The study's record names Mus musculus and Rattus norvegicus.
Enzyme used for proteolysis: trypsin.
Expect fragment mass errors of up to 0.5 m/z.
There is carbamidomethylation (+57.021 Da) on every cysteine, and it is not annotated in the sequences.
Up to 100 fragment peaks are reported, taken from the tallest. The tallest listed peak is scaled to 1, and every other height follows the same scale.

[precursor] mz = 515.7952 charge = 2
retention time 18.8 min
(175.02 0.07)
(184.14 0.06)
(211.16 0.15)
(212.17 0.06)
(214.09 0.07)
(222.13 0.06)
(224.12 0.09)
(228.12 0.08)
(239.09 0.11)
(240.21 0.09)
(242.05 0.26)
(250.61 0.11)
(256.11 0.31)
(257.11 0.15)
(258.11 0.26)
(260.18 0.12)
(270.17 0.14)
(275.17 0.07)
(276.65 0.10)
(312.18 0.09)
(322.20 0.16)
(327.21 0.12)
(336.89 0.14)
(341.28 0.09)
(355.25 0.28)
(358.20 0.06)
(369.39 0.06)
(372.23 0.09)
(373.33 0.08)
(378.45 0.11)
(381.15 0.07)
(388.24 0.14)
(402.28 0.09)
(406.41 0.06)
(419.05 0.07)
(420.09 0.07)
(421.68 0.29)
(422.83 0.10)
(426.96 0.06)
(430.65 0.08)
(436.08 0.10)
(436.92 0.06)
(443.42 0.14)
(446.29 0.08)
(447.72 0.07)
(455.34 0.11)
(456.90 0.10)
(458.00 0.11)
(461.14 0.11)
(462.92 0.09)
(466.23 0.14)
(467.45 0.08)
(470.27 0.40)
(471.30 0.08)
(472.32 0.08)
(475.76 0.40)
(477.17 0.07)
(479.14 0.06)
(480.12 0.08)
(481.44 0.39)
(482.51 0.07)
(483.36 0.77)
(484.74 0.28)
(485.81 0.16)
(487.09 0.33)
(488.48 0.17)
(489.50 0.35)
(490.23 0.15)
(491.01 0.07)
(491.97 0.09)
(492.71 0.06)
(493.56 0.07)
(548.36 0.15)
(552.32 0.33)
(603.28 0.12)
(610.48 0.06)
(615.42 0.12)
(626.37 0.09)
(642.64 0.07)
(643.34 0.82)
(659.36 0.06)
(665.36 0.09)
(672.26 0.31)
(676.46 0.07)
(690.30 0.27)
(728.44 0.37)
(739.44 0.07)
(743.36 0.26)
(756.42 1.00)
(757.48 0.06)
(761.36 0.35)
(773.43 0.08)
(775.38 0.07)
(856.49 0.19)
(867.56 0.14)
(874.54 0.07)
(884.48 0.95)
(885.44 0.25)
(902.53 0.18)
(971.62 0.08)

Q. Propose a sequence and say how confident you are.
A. RVVQCLQK (0.99)

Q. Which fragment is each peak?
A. a2 (228.12); b2-NH3 (239.09); b2 (256.11); y2-NH3 (258.11); y2 (275.17); a3 (327.21); b3 (355.25); y3 (388.24); b4 (483.36); y4 (548.36); b5 (643.34); y5-NH3 (659.36); y5 (676.46); b6-NH3 (739.44); b6 (756.42); y6 (775.38); a7 or y7-H2O (856.49); y7 (874.54); b7 (884.48); b7 13C (885.44)

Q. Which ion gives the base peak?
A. Identity of m/z 756.42: b6 - the first 6 residues (RVVQCL), charge 1+.

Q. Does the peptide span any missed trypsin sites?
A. Missed sites: 1, after R1.

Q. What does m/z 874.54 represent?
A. The ion y7 accounts for m/z 874.54: the last 7 residues (VVQCLQK), charge 1+.

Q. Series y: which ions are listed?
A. y2, y3, y4, y5, y6 and y7.